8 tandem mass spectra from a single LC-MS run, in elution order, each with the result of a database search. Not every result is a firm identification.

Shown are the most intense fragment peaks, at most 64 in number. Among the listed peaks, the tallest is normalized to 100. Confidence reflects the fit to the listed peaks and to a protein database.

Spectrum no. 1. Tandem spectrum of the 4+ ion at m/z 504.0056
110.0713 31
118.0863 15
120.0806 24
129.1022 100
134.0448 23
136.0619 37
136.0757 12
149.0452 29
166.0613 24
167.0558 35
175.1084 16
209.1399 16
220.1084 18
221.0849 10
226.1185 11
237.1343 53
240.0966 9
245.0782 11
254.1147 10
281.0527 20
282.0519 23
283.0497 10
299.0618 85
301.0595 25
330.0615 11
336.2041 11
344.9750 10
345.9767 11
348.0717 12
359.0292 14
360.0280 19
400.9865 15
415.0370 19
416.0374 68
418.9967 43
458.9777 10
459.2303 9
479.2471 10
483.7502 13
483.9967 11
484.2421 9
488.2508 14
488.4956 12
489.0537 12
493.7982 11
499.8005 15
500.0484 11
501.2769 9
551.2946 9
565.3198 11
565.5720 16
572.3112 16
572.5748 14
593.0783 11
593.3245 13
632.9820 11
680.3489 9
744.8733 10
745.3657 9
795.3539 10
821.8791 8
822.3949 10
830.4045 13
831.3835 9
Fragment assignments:
110.0713	imm H
118.0863	y1
175.1084	y2
209.1399	a2
237.1343	b2
336.2041	b3
488.2508	y13^3
551.2946	b5
680.3489	b6
795.3539	b7
830.4045	y15-H2O^2
First choice: VHVSQEDKRKTTGEENGV 90%
Error: +0.5 ppm | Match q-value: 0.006 | From protein: Dynamin-1-like protein (DNM1L, O00429) | Residues: 68-85 | Residues the ladder does not order: V1-H2, S4-Q5, K8-N16

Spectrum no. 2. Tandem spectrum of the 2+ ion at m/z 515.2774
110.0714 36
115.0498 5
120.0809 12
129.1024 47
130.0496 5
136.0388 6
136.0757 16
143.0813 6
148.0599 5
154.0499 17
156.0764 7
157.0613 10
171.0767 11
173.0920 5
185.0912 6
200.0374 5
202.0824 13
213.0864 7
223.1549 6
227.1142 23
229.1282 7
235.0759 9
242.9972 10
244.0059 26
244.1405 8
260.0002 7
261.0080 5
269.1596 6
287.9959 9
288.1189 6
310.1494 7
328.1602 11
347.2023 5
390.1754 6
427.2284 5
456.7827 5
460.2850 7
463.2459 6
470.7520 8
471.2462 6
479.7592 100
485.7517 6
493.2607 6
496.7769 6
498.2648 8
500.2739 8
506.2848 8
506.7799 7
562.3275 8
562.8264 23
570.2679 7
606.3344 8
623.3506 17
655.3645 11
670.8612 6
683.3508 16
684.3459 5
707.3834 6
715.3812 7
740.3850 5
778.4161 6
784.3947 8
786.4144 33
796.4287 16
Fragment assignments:
136.0757	imm Y
227.1142	b2-NH3
229.1282	y2-NH3
244.1405	b2
347.2023	y3
390.1754	b3-NH3
460.2850	y4
463.2459	y7-NH3^2
470.7520	b7^2
570.2679	b4
623.3506	y5
683.3508	b5
784.3947	b6
786.4144	y6
First choice: SRYYITRA 98%
Error: -0.1 ppm | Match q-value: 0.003 | From protein: Proteasome activator complex subunit 3 (PSME3, P61289) | Residues: 180-187 | Residues the ladder does not order: S1-R2
Probably co-isolated: SM(+15.99)GGAIAVHTA, charge 2, m/z 515.75; its peaks: b2 235.0759, y3 328.1602, y4 427.2284, y5 498.2648, y9 796.4287

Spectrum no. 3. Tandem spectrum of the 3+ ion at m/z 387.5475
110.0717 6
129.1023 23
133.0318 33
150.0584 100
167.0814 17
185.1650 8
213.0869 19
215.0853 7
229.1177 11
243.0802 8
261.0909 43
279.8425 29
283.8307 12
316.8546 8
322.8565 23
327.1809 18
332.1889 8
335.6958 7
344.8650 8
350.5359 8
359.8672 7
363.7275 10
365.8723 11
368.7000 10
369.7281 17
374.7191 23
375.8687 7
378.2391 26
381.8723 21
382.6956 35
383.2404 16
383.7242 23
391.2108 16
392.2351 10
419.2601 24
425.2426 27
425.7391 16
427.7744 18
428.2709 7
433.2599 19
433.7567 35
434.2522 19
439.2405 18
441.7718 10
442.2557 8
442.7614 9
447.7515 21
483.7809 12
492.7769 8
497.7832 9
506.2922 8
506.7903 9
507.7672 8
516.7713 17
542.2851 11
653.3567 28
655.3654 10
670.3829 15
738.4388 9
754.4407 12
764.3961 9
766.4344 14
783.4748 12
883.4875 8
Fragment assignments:
150.0584	y1
261.0909	y2-H2O
327.1809	b6-NH3^2
335.6958	b6^2
381.8723	p-NH3^3
383.7242	b7-NH3^2
392.2351	b7^2
433.2599	b8-NH3^2
441.7718	b8^2
497.7832	b9-NH3^2
506.2922	b9^2
506.7903	b9^2 isotope
507.7672	y9-H2O^2
516.7713	y9^2
542.2851	b5
653.3567	b6-NH3
670.3829	b6
766.4344	b7-NH3
783.4748	b7
First choice: KGRPCKIVEM 98%
Error: +0.1 ppm | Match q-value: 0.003 | Residues the ladder does not order: G2-C5

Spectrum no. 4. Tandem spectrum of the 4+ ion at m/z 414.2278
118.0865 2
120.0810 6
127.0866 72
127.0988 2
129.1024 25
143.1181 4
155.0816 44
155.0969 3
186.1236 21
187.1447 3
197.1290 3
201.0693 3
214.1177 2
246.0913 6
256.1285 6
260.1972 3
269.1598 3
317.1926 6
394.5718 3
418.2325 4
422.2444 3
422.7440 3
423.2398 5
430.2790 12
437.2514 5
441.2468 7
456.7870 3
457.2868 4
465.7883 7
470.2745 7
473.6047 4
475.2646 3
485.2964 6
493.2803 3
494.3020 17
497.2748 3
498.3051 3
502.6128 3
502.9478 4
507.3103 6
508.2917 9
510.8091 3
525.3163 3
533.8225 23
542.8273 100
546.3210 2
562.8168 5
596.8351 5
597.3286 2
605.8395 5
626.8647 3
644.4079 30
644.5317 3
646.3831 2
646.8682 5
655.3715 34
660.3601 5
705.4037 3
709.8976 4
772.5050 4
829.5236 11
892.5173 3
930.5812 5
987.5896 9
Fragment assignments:
118.0865	y1
120.0810	imm F
246.0913	b2
418.2325	y4
437.2514	y12^3
470.2745	y13^3
508.2917	y14^3
546.3210	y5
562.8168	y10^2
626.8647	y11^2
646.8682	y12-NH3^2
655.3715	y12^2
First choice: MNVGKARGFFKKGDV 90%
Error: +0.0 ppm | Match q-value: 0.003 | From protein: Pyruvate kinase PKM (PKM, P14618) | Residues: 494-508 | Residues the ladder does not order: A6-F10, K12-D14
Probably co-isolated: GPPGTGKTLLARA, charge 3, m/z 413.58; its peaks: b2 155.0816, y3 317.1926, y4 430.2790, y6 644.4079, y7 772.5050, y8 829.5236, y9 930.5812

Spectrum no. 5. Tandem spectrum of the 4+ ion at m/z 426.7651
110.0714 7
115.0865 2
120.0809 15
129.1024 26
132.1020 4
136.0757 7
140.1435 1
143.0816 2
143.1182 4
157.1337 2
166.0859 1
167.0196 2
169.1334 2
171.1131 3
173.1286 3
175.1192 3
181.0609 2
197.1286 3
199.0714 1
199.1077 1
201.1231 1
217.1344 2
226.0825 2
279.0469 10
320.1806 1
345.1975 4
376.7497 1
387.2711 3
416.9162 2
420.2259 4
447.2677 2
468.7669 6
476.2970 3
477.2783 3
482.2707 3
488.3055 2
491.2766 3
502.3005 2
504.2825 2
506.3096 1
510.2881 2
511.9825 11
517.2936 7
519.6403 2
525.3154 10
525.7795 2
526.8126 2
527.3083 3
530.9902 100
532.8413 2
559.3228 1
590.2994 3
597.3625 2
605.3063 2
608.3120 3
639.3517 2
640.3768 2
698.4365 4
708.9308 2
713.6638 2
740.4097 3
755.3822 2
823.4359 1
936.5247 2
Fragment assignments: no assignments
First choice: no confident match

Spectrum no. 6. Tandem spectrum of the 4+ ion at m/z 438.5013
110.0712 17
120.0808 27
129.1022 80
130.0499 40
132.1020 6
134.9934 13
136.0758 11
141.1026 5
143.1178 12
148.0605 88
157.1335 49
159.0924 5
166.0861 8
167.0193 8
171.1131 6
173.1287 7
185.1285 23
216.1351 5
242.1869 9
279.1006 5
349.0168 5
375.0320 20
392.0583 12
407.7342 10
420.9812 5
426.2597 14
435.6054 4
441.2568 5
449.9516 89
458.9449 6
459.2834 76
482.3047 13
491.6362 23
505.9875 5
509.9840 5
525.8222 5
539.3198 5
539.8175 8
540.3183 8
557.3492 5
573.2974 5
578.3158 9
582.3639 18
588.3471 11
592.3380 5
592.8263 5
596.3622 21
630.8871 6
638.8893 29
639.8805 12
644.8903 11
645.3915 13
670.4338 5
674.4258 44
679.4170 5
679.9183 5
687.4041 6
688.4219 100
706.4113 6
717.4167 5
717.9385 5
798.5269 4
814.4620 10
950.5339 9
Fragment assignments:
110.0712	imm H
130.0499	y1-H2O
148.0605	y1
157.1335	a2
185.1285	b2
242.1869	int. LK
279.1006	y2
426.2597	b12^3
459.2834	b13^3
491.6362	b14^3
540.3183	b5-NH3
557.3492	b5
638.8893	b12^2
670.4338	b6
679.4170	b13-H2O^2
679.9183	b13-H2O^2 isotope
688.4219	b13^2
798.5269	b7
First choice: ALLKMLKHGRAGVPME 95%
Error: +0.9 ppm | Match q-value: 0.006 | From protein: 26S proteasome non-ATPase regulatory subunit 14 (PSMD14, O00487) | Residues: 37-52 | Residues the ladder does not order: A1-L2, L3-M5, H8-G12

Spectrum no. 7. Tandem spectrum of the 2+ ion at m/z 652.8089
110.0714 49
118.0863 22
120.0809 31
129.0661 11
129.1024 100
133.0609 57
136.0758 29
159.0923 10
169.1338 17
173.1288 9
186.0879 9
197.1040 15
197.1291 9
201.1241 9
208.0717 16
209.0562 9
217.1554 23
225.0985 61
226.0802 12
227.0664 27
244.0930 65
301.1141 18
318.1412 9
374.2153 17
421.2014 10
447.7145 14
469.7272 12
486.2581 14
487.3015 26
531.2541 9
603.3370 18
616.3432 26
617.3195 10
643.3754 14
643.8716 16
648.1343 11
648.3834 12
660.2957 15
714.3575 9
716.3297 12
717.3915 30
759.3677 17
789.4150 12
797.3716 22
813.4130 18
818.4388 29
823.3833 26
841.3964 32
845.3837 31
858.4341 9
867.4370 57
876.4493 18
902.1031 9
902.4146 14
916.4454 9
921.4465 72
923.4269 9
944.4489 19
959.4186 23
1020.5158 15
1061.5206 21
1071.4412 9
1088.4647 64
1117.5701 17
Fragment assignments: no assignments
First choice: not identified
Several fragments fit a peptide of similar m/z: SHPRDFTPVCTTELGRAA, charge 3, m/z 653.32; its peaks: b2 225.0985, y4 374.2153, y5 487.3015, y6 616.3432, y7 717.3915, y8 818.4388, b7 841.3964, y9 921.4465, y10 1020.5158, y11 1117.5701

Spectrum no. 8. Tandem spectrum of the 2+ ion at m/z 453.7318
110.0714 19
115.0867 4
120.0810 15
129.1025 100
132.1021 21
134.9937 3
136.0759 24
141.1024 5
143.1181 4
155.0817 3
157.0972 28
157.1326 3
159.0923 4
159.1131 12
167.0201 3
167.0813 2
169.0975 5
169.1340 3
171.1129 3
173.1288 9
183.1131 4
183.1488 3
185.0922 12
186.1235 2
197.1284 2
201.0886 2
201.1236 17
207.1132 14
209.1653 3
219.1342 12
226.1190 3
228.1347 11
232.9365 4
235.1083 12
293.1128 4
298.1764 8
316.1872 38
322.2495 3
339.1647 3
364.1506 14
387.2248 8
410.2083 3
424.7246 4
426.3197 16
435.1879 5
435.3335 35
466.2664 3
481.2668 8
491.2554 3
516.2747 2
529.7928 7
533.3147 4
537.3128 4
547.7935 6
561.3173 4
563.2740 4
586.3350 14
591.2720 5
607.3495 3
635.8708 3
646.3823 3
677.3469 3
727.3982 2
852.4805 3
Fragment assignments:
129.1025	a2
132.1021	y1
136.0759	imm Y
141.1024	int. AP-CO
143.1181	int. VA-CO
157.0972	b2
167.0813	int. PS-H2O
169.0975	int. AP
171.1129	int. VA
185.0922	int. PS
201.0886	int. EA
201.1236	y2-H2O
207.1132	int. AY-CO
219.1342	y2
228.1347	b3
235.1083	int. AY
293.1128	int. YE
298.1764	y3-H2O
316.1872	y3
364.1506	int. AYE
387.2248	y4
435.1879	int. AYEA
First choice: GVAYEAPSL 99%
Error: -0.4 ppm | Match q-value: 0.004 | From protein: Proteasome subunit beta type-4 (PSMB4, P28070) | Residues: 174-182 | Residues the ladder does not order: G1-V2, Y4-E5

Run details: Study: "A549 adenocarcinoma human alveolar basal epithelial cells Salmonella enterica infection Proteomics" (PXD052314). The study covers Escherichia coli and Homo sapiens. Sample conditions: strain: A549; material: cells. Which protease was used? None; the peptides were measured undigested. Instrument = Orbitrap Exploris 480; fragmentation = HCD.